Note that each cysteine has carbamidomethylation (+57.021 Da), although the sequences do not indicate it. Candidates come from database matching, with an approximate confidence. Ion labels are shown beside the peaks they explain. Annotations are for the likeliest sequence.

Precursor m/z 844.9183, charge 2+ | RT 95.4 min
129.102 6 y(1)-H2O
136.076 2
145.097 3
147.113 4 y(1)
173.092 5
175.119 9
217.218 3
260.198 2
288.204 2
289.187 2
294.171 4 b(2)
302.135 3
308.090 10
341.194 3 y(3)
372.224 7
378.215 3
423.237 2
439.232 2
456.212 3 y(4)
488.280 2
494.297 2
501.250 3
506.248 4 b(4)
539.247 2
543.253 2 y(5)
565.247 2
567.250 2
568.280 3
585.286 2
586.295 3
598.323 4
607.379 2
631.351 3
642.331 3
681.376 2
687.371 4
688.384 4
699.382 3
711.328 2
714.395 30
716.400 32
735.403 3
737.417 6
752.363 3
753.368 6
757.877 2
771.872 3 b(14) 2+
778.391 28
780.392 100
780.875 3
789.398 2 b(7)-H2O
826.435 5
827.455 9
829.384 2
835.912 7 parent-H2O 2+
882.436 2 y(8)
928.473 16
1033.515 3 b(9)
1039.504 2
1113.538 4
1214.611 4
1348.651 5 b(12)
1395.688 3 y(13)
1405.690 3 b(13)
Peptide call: HRPDSLTPEISDGHK - 0.90
Mass error: -3.4 ppm; Intensity explained: 13%; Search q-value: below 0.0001; Observed mass: 1687.822 Da; Order not shown by the fragments: H1-R2, P3-D4, S5-T7, P8-E9
Another precursor seems to contribute: TAETATGQPAENEVAAK/2 at m/z 844.41, with b(2) at 173.092, y(3) at 289.187, b(3) at 302.135, y(9) at 928.473, y(12) at 1214.611

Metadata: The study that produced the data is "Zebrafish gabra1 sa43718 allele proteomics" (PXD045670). Sample from Danio rerio. Experimental condition: material: whole brain homogenate. Peptides were produced with trypsin as the protease. Measured on Q Exactive.